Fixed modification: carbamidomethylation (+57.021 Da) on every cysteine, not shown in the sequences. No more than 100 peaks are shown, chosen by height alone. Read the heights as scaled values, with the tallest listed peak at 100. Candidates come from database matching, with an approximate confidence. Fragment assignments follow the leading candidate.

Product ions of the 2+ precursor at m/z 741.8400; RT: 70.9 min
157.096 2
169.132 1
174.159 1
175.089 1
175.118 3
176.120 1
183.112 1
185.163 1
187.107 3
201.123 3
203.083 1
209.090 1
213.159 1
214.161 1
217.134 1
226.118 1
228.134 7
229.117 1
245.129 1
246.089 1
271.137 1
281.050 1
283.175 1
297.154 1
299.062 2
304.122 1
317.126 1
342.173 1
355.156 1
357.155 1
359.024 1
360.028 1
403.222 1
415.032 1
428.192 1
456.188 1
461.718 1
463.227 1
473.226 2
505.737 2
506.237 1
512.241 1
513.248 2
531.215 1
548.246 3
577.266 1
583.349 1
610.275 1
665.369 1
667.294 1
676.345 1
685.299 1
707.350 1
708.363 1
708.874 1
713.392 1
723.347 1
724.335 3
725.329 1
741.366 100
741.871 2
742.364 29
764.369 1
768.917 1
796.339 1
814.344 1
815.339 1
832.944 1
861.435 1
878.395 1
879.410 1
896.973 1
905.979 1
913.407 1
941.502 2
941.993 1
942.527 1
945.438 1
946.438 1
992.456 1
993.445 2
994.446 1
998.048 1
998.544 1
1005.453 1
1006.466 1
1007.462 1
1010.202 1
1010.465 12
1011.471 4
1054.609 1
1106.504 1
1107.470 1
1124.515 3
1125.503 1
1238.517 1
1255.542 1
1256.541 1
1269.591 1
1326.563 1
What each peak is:
304.122,y4
548.246,y6
685.299,y7
814.344,y8
913.407,y9
1010.465,y10
505.737,y10^2
1124.515,y11
1255.542,y12
1326.563,y13
157.096,b2
228.134,b3
473.226,b5
531.215,y6-17
796.339,y8-18
992.456,y10-18
993.445,y10-17
1106.504,y11-18
1107.470,y11-17
1238.517,y12-17
456.188,b5-17
610.275,b12-17^2
667.294,b14-17^2
317.126,internal AMN
463.227,internal PVEH
707.350,internal PVEHPF
506.237,y10^2 M+1
994.446,y10-17 M+1
1011.471,y10 M+1
1256.541,y12 M+1
Peptide: GVAMNPVEHPFGGGN [almost certain, 99%]
Formula: C64H95N19O20S | Calculated monoisotopic mass: 1481.6721 Da | Backbone bonds with an ion: 9 of 14 | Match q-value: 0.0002 | Observed mass: 1481.665 Da | Termini: one end was not made by the enzyme | Order not shown by the fragments: G1-V2, P10-F11, G12-N15

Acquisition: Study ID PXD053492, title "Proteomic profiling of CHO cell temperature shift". The sample comes from Cricetulus griseus. Sample conditions: strain: CHO-K1 (monoclonal antibody producing); material: cells; medium: SFM-II; treatment: temperature shift to 31 °C. Peptides were produced with trypsin as the protease. Instrument: Orbitrap Eclipse; fragmentation: HCD.